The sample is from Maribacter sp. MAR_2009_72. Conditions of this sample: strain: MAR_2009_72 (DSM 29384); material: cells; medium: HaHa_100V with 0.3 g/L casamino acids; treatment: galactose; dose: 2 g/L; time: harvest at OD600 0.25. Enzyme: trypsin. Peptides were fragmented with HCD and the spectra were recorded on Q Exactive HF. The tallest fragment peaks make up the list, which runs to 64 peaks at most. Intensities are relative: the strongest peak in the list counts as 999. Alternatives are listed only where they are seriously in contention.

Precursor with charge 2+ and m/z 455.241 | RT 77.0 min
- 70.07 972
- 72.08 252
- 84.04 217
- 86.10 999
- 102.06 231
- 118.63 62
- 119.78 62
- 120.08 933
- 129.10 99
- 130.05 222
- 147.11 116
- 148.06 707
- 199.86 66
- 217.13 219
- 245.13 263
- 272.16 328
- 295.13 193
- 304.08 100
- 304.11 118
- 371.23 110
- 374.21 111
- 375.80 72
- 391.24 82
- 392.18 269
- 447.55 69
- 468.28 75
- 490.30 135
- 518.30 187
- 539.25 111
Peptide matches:
#1 TGIVFPFE, 0.99
Modifications: none
Chemical formula: C45H64N8O12
Matched intensity: 86%
Observed mass: 908.467 Da
Assigned peaks: imm(L/I) (86.10) | imm(P) (70.07) | imm(F) (120.08) | y1 (148.06) | b3 (272.16) | y3 (392.18) | internal FP (245.13) | imm(V) (72.08) | imm(E) (102.06) | y1-H2O (130.05) | internal FP-CO (217.13) | imm(E-H2O) (84.04) | y2 (295.13) | b5 (518.30) | a5 (490.30) | y4 (539.25) | b4 (371.23)